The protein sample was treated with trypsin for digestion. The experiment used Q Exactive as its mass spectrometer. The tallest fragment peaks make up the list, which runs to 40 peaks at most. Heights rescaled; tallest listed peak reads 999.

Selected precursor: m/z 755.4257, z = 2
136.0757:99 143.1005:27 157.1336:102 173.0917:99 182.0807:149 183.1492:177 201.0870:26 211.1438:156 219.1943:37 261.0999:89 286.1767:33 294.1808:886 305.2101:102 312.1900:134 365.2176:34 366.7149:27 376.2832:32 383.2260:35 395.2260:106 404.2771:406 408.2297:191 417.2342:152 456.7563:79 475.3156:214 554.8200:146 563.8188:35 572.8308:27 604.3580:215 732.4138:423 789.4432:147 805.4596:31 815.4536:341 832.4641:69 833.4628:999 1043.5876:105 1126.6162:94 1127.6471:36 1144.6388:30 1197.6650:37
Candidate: [iTRAQ8plex]-VAEQTPLTALY, 99%
Mods: an iTRAQ 8-plex tag on the N-terminus
Formula: C62[13C]7H112N15[15N]O21
Theoretical neutral mass: 1508.8393 Da
Precursor mass error: -1.6 ppm
Share of listed intensity explained: 78%
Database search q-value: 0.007
Residues the ladder does not order: P6-L7, A9-L10
Ions assigned: 136.0757 = imm(Y); 173.0917 = int(TA); 182.0807 = y1; 183.1492 = int(PL-CO); 201.0870 = int(AE); 211.1438 = int(PL); 286.1767 = int(LTA); 294.1808 = int(TPL-H2O); 305.2101 = tag ion; 312.1900 = int(TPL); 376.2832 = a1; 383.2260 = int(PLTA); 404.2771 = b1; 475.3156 = b2; 604.3580 = b3; 732.4138 = b4; 815.4536 = b5-H2O; 833.4628 = b5; 1043.5876 = b7; 1126.6162 = b8-H2O; 1144.6388 = b8; 1197.6650 = b9-H2O